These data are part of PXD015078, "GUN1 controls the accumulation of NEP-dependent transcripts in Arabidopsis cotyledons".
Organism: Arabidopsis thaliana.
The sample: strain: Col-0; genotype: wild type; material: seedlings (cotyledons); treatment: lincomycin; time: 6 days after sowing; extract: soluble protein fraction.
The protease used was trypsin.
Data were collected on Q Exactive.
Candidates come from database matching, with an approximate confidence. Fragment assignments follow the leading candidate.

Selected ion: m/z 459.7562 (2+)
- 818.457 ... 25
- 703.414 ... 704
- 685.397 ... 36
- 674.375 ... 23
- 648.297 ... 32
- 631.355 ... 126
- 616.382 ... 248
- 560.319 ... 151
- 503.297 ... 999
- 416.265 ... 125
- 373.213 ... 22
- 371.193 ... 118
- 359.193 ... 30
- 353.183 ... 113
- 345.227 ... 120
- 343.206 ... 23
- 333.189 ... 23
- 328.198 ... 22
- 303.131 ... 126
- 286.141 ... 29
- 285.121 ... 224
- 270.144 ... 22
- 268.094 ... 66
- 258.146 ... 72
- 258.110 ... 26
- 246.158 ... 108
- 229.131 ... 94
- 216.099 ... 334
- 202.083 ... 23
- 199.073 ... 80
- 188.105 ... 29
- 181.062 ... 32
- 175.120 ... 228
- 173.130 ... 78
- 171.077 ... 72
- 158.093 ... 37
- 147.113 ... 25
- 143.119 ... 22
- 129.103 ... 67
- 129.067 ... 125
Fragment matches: y1 at 175.120 | y2 at 246.158 | y3 at 345.227 | y4 at 416.265 | y5 at 503.297 | y6 at 616.382 | y7 at 703.414 | b2 at 216.099 | b3 at 303.131 | y1-NH3 at 158.093 | y2-NH3 at 229.131 | y3-NH3 at 328.198 | y7-H2O at 685.397 | y7-H2O++ at 343.206 | b2-NH3 at 199.073 | b3-H2O at 285.121 | a2 at 188.105 | int(NS) at 202.083 | int(SAV) at 258.146 | int(SISA) at 359.193
Candidates:
#1 TNSISAVAR	99%
PTMs: none; Chemical formula: C37H67N13O14; Matched intensity: 75%; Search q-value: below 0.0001; Neutral mass: 917.498 Da; Stretches of unproven order: T1-N2